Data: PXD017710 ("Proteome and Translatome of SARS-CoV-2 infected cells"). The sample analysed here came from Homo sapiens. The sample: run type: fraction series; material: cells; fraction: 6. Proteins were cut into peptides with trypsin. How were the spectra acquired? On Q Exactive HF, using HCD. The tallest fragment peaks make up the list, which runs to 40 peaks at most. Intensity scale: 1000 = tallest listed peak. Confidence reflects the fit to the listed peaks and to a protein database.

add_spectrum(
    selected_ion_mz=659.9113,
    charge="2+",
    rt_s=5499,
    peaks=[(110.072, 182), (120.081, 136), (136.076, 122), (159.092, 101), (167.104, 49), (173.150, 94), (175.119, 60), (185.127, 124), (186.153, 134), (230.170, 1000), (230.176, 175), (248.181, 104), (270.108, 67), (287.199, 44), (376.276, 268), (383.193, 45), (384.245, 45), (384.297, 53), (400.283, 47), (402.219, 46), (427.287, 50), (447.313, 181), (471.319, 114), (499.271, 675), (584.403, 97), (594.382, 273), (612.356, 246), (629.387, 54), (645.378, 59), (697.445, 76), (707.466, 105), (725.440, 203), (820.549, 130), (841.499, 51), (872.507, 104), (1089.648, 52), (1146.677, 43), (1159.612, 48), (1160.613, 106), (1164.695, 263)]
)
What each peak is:
120.081,Imm-F
230.170,cleaved tag
376.276,y(1)
384.245,b(2)
447.313,y(2)
499.271,b(3)
594.382,y(3)
612.356,b(4)
697.445,a(5)
707.466,y(4)
725.440,b(5)
820.549,y(5)
872.507,b(6)
Match: [+229.1629]-PGDLIFAK[+229.1629] - secure, 99%
Modified residues: a TMT 6/10/11-plex tag on the N-terminus and a TMT 6/10/11-plex tag on K8
Formula: C57[13C]8H105N11[15N]2O15
Monoisotopic mass: 1317.8062 Da
Matched intensity: 59%
Protein match: PC4 and SFRS1-interacting protein (PSIP1, O75475)
Location: 7-14
Neutral mass: 1317.808 Da
Residues the ladder does not order: P1-G2